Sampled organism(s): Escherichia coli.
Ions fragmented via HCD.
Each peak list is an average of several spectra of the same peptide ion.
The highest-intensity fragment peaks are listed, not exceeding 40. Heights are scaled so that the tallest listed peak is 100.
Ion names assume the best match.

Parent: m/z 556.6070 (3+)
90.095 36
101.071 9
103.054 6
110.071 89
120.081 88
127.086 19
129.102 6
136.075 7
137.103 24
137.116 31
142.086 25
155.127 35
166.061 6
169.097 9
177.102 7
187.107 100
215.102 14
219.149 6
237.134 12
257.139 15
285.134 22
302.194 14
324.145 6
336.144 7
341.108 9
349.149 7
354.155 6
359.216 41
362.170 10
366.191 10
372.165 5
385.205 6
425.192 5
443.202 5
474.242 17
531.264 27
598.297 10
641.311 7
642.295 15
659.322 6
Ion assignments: b2 +DV = 215.102, b3 +F = 362.170, b5 +VH = 598.297, b8-H2O++ = 443.202, a2 = 187.107, int. VH = 237.134, int. HF-CO = 257.139, int. HF = 285.134, int. HFS-H2O = 354.155, int. HFS = 372.165, int. FVHF = 531.264, immonium Q = 101.071, immonium H = 110.071, immonium F = 120.081
Best match: DVFVHFSAIQGN(deam)GFK(deam)
Confidence: low
Alternative assignments: DVFVHFSAIQ(deam)GNGFK(deam) - very low
The peaks do not settle the modification site.